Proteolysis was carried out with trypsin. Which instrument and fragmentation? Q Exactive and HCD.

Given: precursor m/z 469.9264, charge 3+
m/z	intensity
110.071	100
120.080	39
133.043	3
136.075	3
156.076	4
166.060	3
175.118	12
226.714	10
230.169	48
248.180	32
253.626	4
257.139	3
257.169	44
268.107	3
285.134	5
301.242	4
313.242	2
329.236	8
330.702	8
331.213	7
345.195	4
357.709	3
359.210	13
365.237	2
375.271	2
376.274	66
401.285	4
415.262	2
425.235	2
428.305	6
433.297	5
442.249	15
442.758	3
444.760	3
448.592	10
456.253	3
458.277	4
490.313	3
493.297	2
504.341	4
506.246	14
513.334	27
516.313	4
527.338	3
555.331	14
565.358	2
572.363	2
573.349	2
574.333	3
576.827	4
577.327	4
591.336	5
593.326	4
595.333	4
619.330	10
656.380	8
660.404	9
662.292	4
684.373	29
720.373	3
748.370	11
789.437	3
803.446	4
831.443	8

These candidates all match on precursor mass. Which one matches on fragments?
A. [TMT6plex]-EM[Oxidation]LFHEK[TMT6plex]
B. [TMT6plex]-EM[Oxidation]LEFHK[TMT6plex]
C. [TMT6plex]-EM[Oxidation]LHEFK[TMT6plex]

Option B. Matching the b and y ions to the spectrum gives 5 for A, 10 for B and 5 for C.

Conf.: 0.90
Other possibilities: [TMT6plex]-EM[Oxidation]IEFHK[TMT6plex] | 0.10
Peak labels (first sequence): immonium H (110.071), y1 (376.274), tag ion (230.169), y2++ (257.169), immonium F (120.080), b4-CH4SO (684.373), y2 (513.334), b2-CH4SO (442.249), b2 (506.246), b3-CH4SO (555.331), b1 (359.210), b4 (748.370), b3 (619.330), prec-CH4SO+++ (448.592), y3 (660.404), y3++ (330.702), b5-CH4SO (831.443), a1 (331.213), internal FH (285.134), a3 (591.336), a4 (720.373), internal FH-CO (257.139), y4 (789.437), y5-H2O++ (442.758)